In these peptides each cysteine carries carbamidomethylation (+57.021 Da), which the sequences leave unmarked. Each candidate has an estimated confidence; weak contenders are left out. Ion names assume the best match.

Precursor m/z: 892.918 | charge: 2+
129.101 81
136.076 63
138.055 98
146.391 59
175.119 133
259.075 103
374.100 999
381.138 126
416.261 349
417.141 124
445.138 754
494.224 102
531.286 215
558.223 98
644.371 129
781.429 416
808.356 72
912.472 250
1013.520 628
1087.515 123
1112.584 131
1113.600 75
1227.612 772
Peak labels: {"175.119": "y(1)", "416.261": "y(3)", "531.286": "y(4)", "644.371": "y(5)", "781.429": "y(6)", "912.472": "y(7)", "1013.520": "y(8)", "1112.584": "y(9)", "1227.612": "y(10)", "259.075": "b(2)", "374.100": "b(3)", "445.138": "b(4)", "558.223": "b(5)", "381.138": "b(4)-CH4SO", "494.224": "b(5)-CH4SO", "417.141": "a(4)"}
Peptide: (-17.03)-QM(+15.99)DAIDVTMHLDQLR - very strong
Modifications: cyclisation to pyroglutamate on the N-terminus and oxidation on M2
Bonds covered: 12 of 14

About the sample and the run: Enzyme: trypsin. The peptides were measured on Q Exactive Plus.